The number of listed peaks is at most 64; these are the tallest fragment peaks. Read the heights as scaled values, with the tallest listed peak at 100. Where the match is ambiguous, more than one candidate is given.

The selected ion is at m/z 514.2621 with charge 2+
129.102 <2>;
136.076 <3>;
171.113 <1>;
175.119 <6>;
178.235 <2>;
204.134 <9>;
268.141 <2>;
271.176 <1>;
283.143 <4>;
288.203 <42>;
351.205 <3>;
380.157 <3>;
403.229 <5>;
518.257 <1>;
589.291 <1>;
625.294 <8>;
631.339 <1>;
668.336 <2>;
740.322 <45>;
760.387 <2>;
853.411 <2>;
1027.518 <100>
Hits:
* (-17.03)-QRELDDLR (99%)
Formula: C42H70N14O16
Matched intensity: 89%
Backbone bonds with an ion: 6 of 7
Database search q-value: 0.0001
Precursor neutral mass: 1026.510 Da
Annotation:
129.102 <2> "none";
136.076 <3> "none";
171.113 <1> "none";
175.119 <6> "y1";
178.235 <2> "none";
204.134 <9> "none";
268.141 <2> "b2";
271.176 <1> "y2-NH3";
283.143 <4> "none";
288.203 <42> "y2";
351.205 <3> "none";
380.157 <3> "b3-NH3";
403.229 <5> "y3";
518.257 <1> "y4";
589.291 <1> "none";
625.294 <8> "b5";
631.339 <1> "y5";
668.336 <2> "none";
740.322 <45> "b6";
760.387 <2> "y6";
853.411 <2> "b7";
1027.518 <100> "parent"

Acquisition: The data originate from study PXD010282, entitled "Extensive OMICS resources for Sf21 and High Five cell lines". Species in the dataset: Spodoptera frugiperda and Trichoplusia ni. Protease used: trypsin. Peaks come from MaxQuant's processed lists, in which most multiply charged fragments are given as 1+.